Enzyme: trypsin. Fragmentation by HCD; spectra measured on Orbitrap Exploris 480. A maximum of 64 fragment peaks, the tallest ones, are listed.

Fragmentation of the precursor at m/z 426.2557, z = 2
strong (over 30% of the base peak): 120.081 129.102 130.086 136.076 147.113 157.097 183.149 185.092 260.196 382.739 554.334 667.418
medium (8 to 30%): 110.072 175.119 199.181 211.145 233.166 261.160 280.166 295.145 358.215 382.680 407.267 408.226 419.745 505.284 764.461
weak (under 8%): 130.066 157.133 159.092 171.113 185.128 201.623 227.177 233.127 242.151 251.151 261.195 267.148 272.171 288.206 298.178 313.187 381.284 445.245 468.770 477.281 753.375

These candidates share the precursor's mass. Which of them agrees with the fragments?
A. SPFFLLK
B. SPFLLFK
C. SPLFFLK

C
b and y ion matches: 6 for A, 7 for B and 9 for C.

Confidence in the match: 99%
Fragment ions:
  120.081 imm F
  129.102 y1-18
  130.086 y1-17
  147.113 y1
  157.097 a2
  183.149 internal-PL-28
  185.092 b2
  211.145 internal-PL
  233.166 internal-LF-28
  260.196 y2
  261.160 internal-LF
  267.148 internal-FF-28
  280.166 b3-18
  295.145 internal-FF
  298.178 b3
  358.215 internal-PLF
  382.739 y6^2+
  407.267 y3
  408.226 internal-LFF
  445.245 b4
  505.284 internal-PLFF
  554.334 y4
  667.418 y5